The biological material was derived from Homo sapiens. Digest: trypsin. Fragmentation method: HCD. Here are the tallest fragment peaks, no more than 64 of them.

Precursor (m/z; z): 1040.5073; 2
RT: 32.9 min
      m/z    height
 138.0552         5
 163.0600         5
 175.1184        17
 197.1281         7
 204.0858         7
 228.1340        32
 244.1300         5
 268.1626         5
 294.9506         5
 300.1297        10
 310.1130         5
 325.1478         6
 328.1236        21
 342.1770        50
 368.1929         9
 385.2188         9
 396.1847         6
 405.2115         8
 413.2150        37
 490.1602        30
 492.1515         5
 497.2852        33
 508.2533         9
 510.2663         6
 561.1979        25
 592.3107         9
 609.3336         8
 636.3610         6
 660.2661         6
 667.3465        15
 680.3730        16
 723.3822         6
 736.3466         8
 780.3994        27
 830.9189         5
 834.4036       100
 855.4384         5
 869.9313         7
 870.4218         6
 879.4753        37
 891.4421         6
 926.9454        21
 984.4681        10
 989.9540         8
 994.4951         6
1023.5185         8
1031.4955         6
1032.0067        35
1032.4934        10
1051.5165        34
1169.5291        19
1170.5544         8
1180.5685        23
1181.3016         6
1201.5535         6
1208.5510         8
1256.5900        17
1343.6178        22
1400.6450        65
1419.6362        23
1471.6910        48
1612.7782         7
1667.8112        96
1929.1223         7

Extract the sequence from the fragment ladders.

Neutral precursor mass: 2079.000 Da, from m/z 1040.5073 at charge 2+.

In the y series, reading runs from the C-terminus and begins at water plus a proton (19.018):
y1 175.1184: +156.1006 = R
y ion 508.2533: +333.1349 = a mass that would fit F + W
y ion 723.3822: +215.1289 = a mass that would fit K + S
y ion 780.3994: +57.0172 = G
y ion 879.4753: +99.0759 = V
y ion 994.4951: +115.0198 = D
y ion 1051.5165: +57.0214 = G
y ion 1180.5685: +129.0520 = E
y ion 1343.6178: +163.0493 = Y
y ion 1400.6450: +57.0272 = G
y ion 1471.6910: +71.0460 = A
y ion 1667.8112: +196.1202 = a mass that would fit P + V
Intact peptide (MH+) less the final y ion: 412.20 = a gap, left open

Start at 1.007 (a proton) and follow the b series from the N-terminus:
b2 228.1340: +227.1267 = a mass that would fit A + R, or L/I + N, or Q + V
b3 342.1770: +114.0430 = N
b4 413.2150: +71.0380 = A
b5 510.2663: +97.0513 = P
b6 609.3336: +99.0673 = V
b7 680.3730: +71.0394 = A
b ion 1201.5535: +521.1805 = a gap, left open

The steps fix [227.1267]NAPVAGYEGDVG[215.1289][333.1349]R, where a mass stands for residues that they leave open.

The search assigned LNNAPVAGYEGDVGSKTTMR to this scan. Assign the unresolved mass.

LN weighs 227.127, for the gap of 227.1267.
SK weighs 215.127, for the gap of 215.1289.
TTM weighs 333.136, for the gap of 333.1349.
Its calculated mass is 2079.006 Da, and the precursor gives 2079.000.

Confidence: 99%
Fragment assignments:
* 834.4036 = y16^2+
* 1667.8112 = y16
* 1400.6450 = y13
* 342.1770 = b3
* 1471.6910 = y14
* 413.2150 = b4
* 879.4753 = y8
* 1032.0067 = prec-NH3^2+
* 1051.5165 = y10
* 228.1340 = b2
* 780.3994 = y7
* 1180.5685 = y11
* 1343.6178 = y12
* 926.9454 = y18^2+
* 175.1184 = y1
* 680.3730 = b7
* 300.1297 = int. NNA
* 385.2188 = a4
* 592.3107 = b6-NH3
* 508.2533 = y4
* 609.3336 = b6
* 736.3466 = y14^2+
* 869.9313 = y17^2+
* 197.1281 = int. PV
* 994.4951 = y9
* 510.2663 = b5
* 723.3822 = y6
* 325.1478 = b3-NH3
* 1031.4955 = prec-H2O^2+
* 396.1847 = b4-NH3
* 1201.5535 = b12
* 244.1300 = int. VGS